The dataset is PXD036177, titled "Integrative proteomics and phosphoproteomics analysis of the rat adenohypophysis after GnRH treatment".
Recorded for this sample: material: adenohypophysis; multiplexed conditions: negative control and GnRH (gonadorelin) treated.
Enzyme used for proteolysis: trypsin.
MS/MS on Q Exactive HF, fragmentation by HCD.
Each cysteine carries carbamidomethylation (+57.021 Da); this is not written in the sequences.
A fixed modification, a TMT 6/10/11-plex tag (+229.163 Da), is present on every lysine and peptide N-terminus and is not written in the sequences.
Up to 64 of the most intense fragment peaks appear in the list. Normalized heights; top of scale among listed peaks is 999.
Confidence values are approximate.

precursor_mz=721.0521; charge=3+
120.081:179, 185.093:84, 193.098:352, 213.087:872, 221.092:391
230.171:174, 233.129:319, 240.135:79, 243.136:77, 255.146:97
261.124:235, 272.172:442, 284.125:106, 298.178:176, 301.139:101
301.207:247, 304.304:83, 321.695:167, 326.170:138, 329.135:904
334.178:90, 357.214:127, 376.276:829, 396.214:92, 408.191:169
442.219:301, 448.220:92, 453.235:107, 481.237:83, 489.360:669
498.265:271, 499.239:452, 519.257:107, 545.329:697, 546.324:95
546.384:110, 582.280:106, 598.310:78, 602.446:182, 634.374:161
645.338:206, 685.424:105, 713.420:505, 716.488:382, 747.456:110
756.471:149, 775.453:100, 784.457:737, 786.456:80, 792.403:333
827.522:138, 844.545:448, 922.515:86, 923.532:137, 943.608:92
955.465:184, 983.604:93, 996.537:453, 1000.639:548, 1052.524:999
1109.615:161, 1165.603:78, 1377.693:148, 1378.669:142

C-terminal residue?
Arginine, i.e. R.

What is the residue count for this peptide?
17 residues long.

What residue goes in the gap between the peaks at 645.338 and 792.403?
The interval measures 147.065 and matches phenylalanine (F), residue mass 147.068.

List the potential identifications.
APFPAAPDIPYFFPEPR (confidence 0.99)

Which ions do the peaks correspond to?
mz,ion
120.081,imm F
230.171,tag ion
240.135,int(PAA)
255.146,y2-NH3
272.172,y2
284.125,int(APD)
301.207,b1
326.170,int(PDI)
408.191,int(PYF)
481.237,y4-NH3
498.265,y4
545.329,b3
645.338,y5
685.424,a5
713.420,b5
784.457,b6
792.403,y6
955.465,y7
996.537,b8
1052.524,y8
1109.615,b9
1165.603,y9
1377.693,y11

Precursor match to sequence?
Calculation gives m/z 721.0488, hence an error of +4.5 ppm.

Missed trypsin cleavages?
None were missed.